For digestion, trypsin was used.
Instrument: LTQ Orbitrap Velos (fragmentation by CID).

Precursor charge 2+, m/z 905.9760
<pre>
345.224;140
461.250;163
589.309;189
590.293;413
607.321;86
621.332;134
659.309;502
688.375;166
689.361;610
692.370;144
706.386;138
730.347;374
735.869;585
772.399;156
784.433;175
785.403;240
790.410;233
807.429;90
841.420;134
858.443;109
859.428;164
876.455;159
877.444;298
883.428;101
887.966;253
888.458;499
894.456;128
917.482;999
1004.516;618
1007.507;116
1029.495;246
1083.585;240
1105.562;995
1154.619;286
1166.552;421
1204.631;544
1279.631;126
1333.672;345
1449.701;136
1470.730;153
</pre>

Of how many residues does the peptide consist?
Residue count: 16.

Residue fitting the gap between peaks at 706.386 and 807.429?
The spacing of 101.043 matches threonine (T), whose residue mass is 101.048.

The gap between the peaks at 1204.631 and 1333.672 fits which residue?
Between the peaks lies a gap of 129.041, matching glutamate (E), for which the residue mass is 129.043.

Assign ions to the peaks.
y3 +GLR at 345.22; y5 +FE at 621.33; y6 +A at 692.37; y8 +PQ at 917.48; y9 +S at 1004.52; y10 +T at 1105.56; y11 +V at 1204.63; y12 +E at 1333.67; y13 +H at 1470.73; y13²⁺ at 735.87; y14²⁺ +V at 785.40; b5 at 607.32; b6 +V at 706.39; b7 +T at 807.43; b4-NH3 at 461.25; b5-H2O at 589.31; b5-NH3 at 590.29; b6-H2O at 688.38; b6-NH3 at 689.36; b7-NH3 at 790.41; b8-H2O at 876.46; b8-NH3 at 877.44; b13-NH3 at 1449.70

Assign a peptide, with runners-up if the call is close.
QLVHEVTSPQAFEGLR [99%]